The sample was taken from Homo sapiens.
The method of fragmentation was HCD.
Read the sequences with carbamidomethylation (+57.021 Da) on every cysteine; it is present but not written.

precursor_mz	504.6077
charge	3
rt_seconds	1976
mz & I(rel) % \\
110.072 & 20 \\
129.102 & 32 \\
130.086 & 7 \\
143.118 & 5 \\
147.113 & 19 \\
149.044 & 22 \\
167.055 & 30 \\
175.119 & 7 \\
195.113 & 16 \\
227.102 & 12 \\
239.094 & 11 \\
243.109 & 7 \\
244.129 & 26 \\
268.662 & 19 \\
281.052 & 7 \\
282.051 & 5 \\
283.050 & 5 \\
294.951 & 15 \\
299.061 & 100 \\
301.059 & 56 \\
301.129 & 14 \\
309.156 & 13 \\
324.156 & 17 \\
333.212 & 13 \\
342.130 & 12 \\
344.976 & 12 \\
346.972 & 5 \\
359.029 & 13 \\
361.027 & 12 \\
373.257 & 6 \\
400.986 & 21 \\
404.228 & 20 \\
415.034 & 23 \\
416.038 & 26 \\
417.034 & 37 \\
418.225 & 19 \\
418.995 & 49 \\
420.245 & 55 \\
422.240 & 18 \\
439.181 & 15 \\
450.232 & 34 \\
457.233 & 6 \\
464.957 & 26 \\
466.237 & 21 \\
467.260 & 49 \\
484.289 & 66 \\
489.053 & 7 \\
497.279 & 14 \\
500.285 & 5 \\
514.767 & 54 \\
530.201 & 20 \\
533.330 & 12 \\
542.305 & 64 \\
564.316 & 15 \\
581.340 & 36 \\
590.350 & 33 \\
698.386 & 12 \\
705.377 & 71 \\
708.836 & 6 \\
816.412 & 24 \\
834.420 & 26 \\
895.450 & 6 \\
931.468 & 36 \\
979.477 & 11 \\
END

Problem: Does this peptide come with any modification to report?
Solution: No modification to report.

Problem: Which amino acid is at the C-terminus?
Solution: That is lysine (K).

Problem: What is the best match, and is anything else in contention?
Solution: {"KLNQPPEDGISSVK": 0.99}

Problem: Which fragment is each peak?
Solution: 129.102 y1-H2O+ | 130.086 y1-NH3+ | 147.113 y1+ | 324.156 int(PPE) | 333.212 y3+ | 342.130 int(PED) | 420.245 y4+ | 439.181 int(PPED) | 457.233 y9-H2O++ | 466.237 y9++ | 467.260 b4-NH3+ | 484.289 b4+ | 514.767 y10++ | 533.330 y5+ | 564.316 b5-NH3+ | 581.340 b5+ | 590.350 y6+ | 705.377 y7+ | 816.412 y8-H2O+ | 834.420 y8+ | 931.468 y9+ | 979.477 b9+

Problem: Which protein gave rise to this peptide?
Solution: Mitotic checkpoint protein BUB3 (BUB3, O43684), residues 8 to 21.